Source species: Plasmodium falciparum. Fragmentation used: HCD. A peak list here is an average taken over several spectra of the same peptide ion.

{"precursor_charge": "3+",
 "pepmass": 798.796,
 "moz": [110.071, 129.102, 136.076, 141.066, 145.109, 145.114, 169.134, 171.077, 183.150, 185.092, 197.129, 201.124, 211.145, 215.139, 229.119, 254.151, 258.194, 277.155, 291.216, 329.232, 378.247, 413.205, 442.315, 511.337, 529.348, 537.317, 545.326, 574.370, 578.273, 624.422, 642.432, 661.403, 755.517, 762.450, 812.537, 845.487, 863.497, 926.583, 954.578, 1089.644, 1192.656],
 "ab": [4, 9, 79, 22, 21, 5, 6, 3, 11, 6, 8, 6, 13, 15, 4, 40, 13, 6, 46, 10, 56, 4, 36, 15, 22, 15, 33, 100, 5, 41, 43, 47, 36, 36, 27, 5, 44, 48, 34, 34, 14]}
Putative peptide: (+144.10)-LAISLLGNYLTDLTTSPVSK(+144.10) (99%)
Molecular formula: C103[13C]6H184N24[15N]2O33
Calculated mass: 2393.3661 Da
Residues whose order the peaks leave open: T11-L13, P17-V18
Ions assigned: 574.370: y4+, 136.076: immonium Y, 378.247: y2+, 926.583: b8+, 661.403: y5+, 291.216: y1+, 863.497: y7+, 642.432: b5+, 624.422: b5-H2O+, 762.450: y6+, 755.517: b6+, 442.315: b3+, 1089.644: b9+, 812.537: b7+, 529.348: b4+, 145.109: intact tag, 511.337: b4-H2O+, 215.139: int. LT, 1192.656: y10+, 258.194: b1+, 329.232: b2+, 197.129: int. PV, 277.155: int. YL, 169.134: int. PV-CO, 185.092: int. SP, 201.124: int. IS, 845.487: y7-H2O+, 229.119: int. DL